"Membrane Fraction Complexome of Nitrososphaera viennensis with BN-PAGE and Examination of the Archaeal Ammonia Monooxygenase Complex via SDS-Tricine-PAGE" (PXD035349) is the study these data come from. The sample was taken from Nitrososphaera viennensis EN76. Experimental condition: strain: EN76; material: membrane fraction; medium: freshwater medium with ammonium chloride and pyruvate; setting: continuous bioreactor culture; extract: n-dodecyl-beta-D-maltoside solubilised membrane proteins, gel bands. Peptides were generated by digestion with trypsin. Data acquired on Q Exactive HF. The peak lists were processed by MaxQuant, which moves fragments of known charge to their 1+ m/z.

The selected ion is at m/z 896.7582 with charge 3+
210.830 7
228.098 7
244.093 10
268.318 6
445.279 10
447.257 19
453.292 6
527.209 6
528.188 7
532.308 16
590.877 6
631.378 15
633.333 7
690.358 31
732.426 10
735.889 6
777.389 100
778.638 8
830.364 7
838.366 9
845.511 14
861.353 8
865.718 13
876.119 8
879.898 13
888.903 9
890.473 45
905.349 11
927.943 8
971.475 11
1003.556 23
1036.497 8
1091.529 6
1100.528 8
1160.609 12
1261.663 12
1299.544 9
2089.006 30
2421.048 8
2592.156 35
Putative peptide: IDNEQFSDNTLQTGEELTVSGQLK + a sodium ion in place of a proton (+21.982 Da) (site open)
Estimated confidence: about even, 40%
Precursor neutral mass: 2687.253 Da
Marked peaks: y4 = 445.279, y5 = 532.308, y6 = 631.378, y7 = 732.426, y8 = 845.511, y18++ = 971.475, y19-NH3++ = 1036.497, y20-NH3++ = 1100.528, y11 = 1160.609, y12 = 1261.663, b11 = 1299.544, y19 = 2089.006